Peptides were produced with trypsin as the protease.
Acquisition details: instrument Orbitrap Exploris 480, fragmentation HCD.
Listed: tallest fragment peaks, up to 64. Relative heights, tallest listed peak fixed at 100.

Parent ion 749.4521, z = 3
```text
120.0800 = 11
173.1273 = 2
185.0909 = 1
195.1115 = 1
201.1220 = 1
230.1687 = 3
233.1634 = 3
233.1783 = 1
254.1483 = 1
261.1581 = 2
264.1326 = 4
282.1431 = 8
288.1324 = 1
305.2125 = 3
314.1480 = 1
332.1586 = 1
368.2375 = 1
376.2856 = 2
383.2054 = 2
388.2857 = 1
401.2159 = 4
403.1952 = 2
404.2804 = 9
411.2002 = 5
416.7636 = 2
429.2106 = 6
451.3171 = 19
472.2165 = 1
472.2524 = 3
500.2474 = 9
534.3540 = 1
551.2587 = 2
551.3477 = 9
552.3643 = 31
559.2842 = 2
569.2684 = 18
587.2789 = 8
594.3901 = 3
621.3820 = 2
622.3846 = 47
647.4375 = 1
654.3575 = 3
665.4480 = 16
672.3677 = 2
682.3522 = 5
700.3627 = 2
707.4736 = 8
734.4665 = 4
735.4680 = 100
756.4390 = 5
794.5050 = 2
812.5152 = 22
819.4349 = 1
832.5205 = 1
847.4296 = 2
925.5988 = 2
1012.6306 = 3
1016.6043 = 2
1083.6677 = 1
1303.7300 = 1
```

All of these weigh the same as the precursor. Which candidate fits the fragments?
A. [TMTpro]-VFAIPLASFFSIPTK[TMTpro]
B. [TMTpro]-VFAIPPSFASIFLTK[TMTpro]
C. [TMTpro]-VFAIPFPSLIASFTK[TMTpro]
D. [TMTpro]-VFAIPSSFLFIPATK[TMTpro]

The answer is B, [TMTpro]-VFAIPPSFASIFLTK[TMTpro]. Totals of matched b and y ions: 8 for A, 14 for B, 9 for C and 8 for D.

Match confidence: 0.99
Peak annotations: 735.4680 b4; 622.3846 b3; 552.3643 y2; 812.5152 y4; 451.3171 y1; 665.4480 y3; 120.0800 Imm-F; 500.2474 int. PPSFA; 404.2804 b1; 551.3477 b2; 282.1431 int. PPS; 707.4736 a4; 587.2789 int. PPSFAS; 429.2106 int. PPSF; 756.4390 y11++; 264.1326 int. PPS-H2O; 233.1634 int. IF-CO; 594.3901 a3; 1012.6306 y6; 305.2125 whole tag; 925.5988 y5; 376.2856 a1; 403.1952 int. PSFA; 794.5050 y4-H2O; 261.1581 int. IF; 173.1273 int. SI-CO; 1016.6043 b7; 647.4375 y3-H2O; 832.5205 b5; 1303.7300 b10-H2O; 1083.6677 y7; 332.1586 int. PSF; 195.1115 int. PP; 185.0909 int. PS; 201.1220 int. SI; 314.1480 int. PSF-H2O; 534.3540 y2-H2O